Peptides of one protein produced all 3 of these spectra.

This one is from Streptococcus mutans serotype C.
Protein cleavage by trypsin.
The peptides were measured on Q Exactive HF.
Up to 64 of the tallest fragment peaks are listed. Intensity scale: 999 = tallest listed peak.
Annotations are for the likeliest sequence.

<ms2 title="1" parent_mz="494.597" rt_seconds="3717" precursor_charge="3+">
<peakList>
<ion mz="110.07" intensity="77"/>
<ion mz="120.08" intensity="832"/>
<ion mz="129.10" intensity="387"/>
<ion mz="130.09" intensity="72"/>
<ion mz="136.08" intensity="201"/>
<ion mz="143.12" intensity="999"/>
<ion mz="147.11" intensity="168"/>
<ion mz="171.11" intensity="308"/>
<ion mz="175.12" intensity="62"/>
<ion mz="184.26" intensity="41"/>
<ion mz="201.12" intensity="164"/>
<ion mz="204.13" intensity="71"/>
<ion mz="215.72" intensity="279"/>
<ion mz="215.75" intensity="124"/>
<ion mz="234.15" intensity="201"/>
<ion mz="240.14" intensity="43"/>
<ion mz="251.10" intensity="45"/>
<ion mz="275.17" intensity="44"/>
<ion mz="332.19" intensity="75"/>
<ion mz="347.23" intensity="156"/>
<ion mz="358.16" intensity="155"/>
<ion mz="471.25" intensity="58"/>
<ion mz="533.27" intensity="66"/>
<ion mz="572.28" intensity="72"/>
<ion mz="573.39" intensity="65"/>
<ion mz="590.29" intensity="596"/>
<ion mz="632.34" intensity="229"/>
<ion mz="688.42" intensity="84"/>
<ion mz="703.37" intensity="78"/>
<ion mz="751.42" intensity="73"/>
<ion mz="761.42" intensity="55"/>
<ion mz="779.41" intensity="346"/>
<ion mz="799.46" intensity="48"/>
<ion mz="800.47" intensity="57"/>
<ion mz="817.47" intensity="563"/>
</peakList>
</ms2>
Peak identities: y1 = 147.11 | y2 = 204.13 | y3 = 275.17 | y4 = 332.19 | y6 = 533.27 | y7 = 590.29 | y8 = 703.37 | b6 = 632.34 | b7 = 779.41 | y1-H2O = 129.10 | y1-NH3 = 130.09 | y7-H2O = 572.28 | a7 = 751.42 | F immonium = 120.08
Rank 1: KGEIFGFLGSNGAGK
Match confidence: very strong
Likely interfering peptide: AVEDLLLSK (2+), giving b2 = 171.11 | y2 = 234.15 | y3 = 347.23 | y5 = 573.39 | y6 = 688.42 | y7 = 817.47

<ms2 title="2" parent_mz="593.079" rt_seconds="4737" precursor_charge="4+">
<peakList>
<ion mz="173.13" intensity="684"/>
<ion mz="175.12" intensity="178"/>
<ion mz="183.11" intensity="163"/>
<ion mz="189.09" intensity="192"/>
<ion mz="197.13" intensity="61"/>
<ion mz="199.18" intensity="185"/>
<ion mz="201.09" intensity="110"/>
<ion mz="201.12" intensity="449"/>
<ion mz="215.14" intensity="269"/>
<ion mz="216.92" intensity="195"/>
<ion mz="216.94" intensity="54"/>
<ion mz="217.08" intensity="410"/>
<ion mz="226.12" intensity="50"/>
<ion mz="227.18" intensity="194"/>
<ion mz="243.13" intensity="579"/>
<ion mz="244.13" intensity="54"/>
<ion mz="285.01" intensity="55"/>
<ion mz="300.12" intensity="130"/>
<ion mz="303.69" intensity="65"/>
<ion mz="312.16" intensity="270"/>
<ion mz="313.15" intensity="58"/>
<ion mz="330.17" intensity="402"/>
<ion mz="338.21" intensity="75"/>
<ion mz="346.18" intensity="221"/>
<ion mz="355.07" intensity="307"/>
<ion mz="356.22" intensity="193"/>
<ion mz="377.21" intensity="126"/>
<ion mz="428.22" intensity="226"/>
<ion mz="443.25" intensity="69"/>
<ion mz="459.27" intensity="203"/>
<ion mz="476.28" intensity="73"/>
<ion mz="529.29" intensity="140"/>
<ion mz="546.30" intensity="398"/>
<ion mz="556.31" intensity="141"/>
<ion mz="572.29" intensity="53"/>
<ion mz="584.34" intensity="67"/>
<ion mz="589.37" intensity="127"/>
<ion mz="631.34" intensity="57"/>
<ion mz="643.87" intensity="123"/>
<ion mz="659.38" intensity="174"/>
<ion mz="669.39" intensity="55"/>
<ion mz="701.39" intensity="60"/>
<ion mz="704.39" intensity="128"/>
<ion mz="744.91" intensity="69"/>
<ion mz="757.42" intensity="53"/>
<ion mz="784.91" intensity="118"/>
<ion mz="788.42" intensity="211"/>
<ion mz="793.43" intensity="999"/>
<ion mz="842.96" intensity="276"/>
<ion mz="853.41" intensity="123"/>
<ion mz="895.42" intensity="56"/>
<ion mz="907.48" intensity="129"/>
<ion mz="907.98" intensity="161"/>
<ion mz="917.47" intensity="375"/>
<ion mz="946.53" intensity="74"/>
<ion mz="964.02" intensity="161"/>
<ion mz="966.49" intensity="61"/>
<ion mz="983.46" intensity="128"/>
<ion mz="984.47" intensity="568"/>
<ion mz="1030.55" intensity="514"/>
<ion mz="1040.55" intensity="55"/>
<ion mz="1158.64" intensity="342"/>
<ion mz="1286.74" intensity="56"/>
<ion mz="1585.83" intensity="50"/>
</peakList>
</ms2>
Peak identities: y1 = 175.12 | y3 = 346.18 | y4 = 459.27 | y5 = 546.30 | y6 = 659.38 | y7 = 788.42 | y8 = 917.47 | y9 = 1030.55 | y10 = 1158.64 | y11 = 1286.74 | y11^2 = 643.87 | y12^2 = 701.39 | y13^2 = 744.91 | y14 = 1585.83 | y14^2 = 793.43 | y14^3 = 529.29 | y15^2 = 842.96 | y16^2 = 907.48 | y17^2 = 964.02 | b2 = 201.12 | b3 = 330.17 | b4 = 443.25 | y14-NH3^2 = 784.91 | b2-H2O = 183.11 | b3-H2O = 312.16 | a2 = 173.13 | internal-SE-CO = 189.09 | internal-VP = 197.13 | internal-LL-CO = 199.18 | internal-EL-CO = 215.14 | internal-SE = 217.08 | internal-LL = 227.18 | internal-EL = 243.13 | internal-PSD = 300.12 | internal-ELL-H2O = 338.21 | internal-ELL = 356.22 | internal-PSDK = 428.22 | internal-PSDKKI = 669.39 | y16^2 13C = 907.98
Rank 1: LSELLEVPSDKKIEELSLGNR
Match confidence: very strong

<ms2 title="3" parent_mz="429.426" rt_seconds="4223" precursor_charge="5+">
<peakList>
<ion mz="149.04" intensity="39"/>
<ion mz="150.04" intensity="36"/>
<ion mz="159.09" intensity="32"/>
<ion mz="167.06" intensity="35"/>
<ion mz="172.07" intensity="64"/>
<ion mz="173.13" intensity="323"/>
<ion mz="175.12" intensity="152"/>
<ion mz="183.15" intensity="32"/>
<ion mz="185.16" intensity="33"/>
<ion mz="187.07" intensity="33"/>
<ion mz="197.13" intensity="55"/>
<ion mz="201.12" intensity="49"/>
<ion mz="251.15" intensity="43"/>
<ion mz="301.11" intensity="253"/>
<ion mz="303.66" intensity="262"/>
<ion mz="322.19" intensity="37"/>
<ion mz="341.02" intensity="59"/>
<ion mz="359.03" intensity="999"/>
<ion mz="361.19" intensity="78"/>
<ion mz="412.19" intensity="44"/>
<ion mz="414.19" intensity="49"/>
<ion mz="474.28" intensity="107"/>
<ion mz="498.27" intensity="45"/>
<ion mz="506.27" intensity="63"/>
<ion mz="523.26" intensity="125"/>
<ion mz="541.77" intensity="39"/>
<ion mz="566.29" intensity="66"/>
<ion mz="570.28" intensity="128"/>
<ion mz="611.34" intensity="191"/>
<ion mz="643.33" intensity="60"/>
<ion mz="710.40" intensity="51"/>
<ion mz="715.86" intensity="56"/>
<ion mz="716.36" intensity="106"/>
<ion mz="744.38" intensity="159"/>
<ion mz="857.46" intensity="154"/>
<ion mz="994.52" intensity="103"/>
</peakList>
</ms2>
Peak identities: y1 = 175.12 | y4 = 506.27 | y5 = 643.33 | y6 = 744.38 | y7 = 857.46 | y8 = 994.52 | y9^2 = 566.29 | y12^2 = 715.86 | b2 = 172.07 | b3 = 301.11 | b4 = 414.19 | internal-AIH = 322.19
Rank 1: NGEIVTVDAIHHLTHSMLR
Match confidence: very strong

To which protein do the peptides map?
ABC transporter ATP-binding protein (IGS65_002910, A0AAX1K4M4).

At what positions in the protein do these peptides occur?
KGEIFGFLGSNGAGK (34-48), LSELLEVPSDKKIEELSLGNR (120-140), NGEIVTVDAIHHLTHSMLR (209-227).

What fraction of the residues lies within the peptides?
55 of 286 amino acid residues (19%).